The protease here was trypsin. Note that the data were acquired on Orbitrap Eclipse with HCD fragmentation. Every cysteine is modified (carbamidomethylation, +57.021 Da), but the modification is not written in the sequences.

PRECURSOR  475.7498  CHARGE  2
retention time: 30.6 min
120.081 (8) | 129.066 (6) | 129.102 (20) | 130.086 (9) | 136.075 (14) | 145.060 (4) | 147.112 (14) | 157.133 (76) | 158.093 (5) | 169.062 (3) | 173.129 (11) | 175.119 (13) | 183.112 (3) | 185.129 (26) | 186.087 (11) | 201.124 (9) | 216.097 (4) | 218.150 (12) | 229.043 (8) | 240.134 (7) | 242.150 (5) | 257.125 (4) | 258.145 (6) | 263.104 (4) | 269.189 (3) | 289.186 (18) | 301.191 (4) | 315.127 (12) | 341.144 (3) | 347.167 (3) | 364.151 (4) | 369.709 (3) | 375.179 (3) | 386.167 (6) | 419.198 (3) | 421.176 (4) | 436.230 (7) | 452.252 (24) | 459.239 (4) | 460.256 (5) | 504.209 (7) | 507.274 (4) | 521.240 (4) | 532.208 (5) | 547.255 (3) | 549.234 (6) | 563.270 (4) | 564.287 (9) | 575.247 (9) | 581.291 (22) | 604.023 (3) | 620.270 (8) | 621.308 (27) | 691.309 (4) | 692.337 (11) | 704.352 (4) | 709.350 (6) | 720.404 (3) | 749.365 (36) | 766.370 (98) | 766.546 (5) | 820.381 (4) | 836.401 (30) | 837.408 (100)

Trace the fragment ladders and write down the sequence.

The precursor ion (m/z 475.7498, charge 2+) has a neutral mass of 949.485 Da.

y-ion series, C-terminus onward, starting at 19.018 (water plus a proton):
y1 147.112: +128.094 = K
y2 218.150: +71.038 = A
y3 289.186: +71.036 = A
y4 452.252: +163.066 = Y
y5 581.291: +129.039 = E
y6 709.350: +128.059 = Q
y7 766.370: +57.020 = G
y8 837.408: +71.038 = A
From the last y ion to the intact peptide (MH+): 113.08 = L/I

Stepping through the b ions from the N-terminus, beginning from a proton (1.007):
b2 185.129: +184.122 = a gap, perhaps A + L/I
b3 242.150: +57.021 = G

LAGQEYAAK matches; calculated mass 949.487 Da. The mass differences alone cannot distinguish L from I.

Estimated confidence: very high
Ion assignments: {"internal-AG": 129.07, "y1-H2O": 129.10, "y1-NH3": 130.09, "imm. Y": 136.08, "y1": 147.11, "a2": 157.13, "internal-GQ-CO": 158.09, "b2": 185.13, "internal-GQ": 186.09, "y2-NH3": 201.12, "y2": 218.15, "b3": 242.15, "internal-AGQ": 257.13, "y3": 289.19, "internal-GQE": 315.13, "internal-EYA": 364.15, "y7-NH3++": 375.18, "internal-AGQE": 386.17, "y4": 452.25, "y5": 581.29, "y6": 709.35, "y7": 766.37, "y8-NH3": 820.38, "y8": 837.41}